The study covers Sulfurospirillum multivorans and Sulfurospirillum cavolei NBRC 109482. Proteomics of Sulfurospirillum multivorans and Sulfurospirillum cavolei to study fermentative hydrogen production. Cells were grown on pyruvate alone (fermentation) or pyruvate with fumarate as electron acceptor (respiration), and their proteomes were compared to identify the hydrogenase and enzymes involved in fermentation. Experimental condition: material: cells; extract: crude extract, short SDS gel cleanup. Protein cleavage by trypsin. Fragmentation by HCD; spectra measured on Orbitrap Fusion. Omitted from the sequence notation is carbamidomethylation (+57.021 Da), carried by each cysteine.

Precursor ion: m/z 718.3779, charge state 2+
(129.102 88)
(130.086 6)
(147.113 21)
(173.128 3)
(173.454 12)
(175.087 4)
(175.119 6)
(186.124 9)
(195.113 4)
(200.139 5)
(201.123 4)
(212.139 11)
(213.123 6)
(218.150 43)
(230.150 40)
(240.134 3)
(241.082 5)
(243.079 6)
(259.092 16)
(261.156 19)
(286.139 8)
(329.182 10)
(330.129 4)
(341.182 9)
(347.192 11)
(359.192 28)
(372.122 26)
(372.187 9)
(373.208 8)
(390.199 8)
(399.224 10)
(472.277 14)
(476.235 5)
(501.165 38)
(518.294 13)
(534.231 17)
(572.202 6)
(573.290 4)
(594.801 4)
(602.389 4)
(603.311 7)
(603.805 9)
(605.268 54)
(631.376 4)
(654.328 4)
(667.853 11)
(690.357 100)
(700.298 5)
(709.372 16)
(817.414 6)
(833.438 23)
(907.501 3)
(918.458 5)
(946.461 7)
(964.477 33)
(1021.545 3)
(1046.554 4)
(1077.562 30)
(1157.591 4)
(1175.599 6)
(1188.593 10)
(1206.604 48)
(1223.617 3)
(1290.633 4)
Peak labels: {"147.113": "y1", "261.156": "y2", "390.199": "y3", "518.294": "y4", "631.376": "y5", "833.438": "y7", "964.477": "y8", "1077.562": "y9", "1206.604": "y10", "603.805": "y10^2", "667.853": "y11^2", "230.150": "b2", "359.192": "b3", "472.277": "b4", "918.458": "b8", "1046.554": "b9", "1175.599": "b10", "129.102": "y1-H2O", "130.086": "y1-NH3", "372.187": "y3-H2O", "946.461": "y8-H2O", "1188.593": "y10-H2O", "594.801": "y10-H2O^2", "212.139": "b2-H2O", "213.123": "b2-NH3", "341.182": "b3-H2O", "1157.591": "b10-H2O", "709.372": "parent-H2O^2", "173.128": "int(SL-CO)", "201.123": "int(SL)"}
Peptide: TKELMDSLKENK
Conf.: 99%
Modified residues: none | Formula: C60H106N16O22S | Theoretical neutral mass: 1434.7388 Da | Precursor mass error: +1.7 ppm | Explained intensity: 52% | Cleavages seen: 10 of 11 | Protein match: Threonine synthase (thrC, A0AA86DYG7) | Residues: 343-354 | Order not shown by the fragments: D6-S7